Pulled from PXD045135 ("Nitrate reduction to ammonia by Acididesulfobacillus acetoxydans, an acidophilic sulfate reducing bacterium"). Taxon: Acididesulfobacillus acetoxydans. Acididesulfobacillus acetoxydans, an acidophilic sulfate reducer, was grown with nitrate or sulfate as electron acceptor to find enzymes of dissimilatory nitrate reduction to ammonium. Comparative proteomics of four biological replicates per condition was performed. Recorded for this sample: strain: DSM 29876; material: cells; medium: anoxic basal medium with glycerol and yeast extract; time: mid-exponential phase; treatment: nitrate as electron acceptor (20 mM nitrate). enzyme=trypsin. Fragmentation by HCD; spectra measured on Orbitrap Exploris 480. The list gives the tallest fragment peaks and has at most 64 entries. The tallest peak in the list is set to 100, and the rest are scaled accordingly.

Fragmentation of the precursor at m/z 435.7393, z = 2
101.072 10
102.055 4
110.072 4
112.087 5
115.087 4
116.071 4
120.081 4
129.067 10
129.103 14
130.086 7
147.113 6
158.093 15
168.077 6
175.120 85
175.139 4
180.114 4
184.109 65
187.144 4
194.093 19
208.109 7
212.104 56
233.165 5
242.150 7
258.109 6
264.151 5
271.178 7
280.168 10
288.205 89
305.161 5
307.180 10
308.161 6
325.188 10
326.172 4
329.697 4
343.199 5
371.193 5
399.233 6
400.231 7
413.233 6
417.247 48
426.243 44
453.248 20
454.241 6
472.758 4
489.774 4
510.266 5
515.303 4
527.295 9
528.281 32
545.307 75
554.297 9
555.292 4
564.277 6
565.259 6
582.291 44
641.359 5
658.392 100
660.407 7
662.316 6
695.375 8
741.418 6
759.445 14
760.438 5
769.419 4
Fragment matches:
immonium Q	101.072
immonium E	102.055
immonium R-17	112.087
y1-17	158.093
y1	175.120
internal LQ	242.150
internal QE	258.109
y4-18(2+)	264.151
y2-17	271.178
y2	288.205
b3-18	308.161
internal TLQ-18	325.188
b3	326.172
y5(2+)	329.697
internal TLQ	343.199
internal LQE	371.193
y3-18	399.233
y3	417.247
y4-18	527.295
y4-17	528.281
y4	545.307
b5-18	565.259
y5-17	641.359
y5	658.392
y6	759.445
Peptide call: [-17.0265]-QTLQEIR [very strong]
Chemical formula: C37H63N11O13 | Theoretical neutral mass: 869.4607 Da | Explained intensity: 55% | Cleavages seen: 6 of 6 | Organism: Acididesulfobacillus acetoxydans | Observed mass: 869.464 Da | Stretches of unproven order: none